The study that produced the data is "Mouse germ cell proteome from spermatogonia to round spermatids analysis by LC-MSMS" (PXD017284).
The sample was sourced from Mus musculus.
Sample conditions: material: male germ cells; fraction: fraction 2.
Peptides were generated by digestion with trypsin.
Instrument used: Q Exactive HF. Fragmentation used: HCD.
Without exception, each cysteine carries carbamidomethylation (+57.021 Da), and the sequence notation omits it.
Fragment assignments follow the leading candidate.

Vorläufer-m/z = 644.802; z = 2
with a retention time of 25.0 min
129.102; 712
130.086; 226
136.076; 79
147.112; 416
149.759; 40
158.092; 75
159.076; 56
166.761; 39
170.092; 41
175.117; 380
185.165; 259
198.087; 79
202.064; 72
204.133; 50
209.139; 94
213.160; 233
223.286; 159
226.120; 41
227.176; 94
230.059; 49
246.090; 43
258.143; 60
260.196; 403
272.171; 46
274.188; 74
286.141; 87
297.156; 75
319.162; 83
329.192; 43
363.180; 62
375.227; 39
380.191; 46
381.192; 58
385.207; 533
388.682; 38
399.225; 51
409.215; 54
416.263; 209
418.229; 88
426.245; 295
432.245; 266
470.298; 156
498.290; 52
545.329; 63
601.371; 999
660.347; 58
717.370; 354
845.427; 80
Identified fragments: 175.117 -> y1 +R, 272.171 -> y2 +P, 329.192 -> y3 +G, 426.245 -> y4 +P, 660.347 -> y6 +SF, 717.370 -> y7 +G, 845.427 -> y8 +Q, 159.076 -> b2 +TG, 158.092 -> y1-NH3, 409.215 -> y4-NH3, 198.087 -> b3-H2O
Best candidate: TGGGGNQGSFPGPR
Confidence: high, 99%
Next best: none found
Elemental formula: C53H81N19O19
Calculated mass: 1287.5956 Da
Protein's organism: Mus musculus
Observed mass: 1287.589 Da
Order not fixed by the main ion series: T1-G2, G3-N6, S9-F10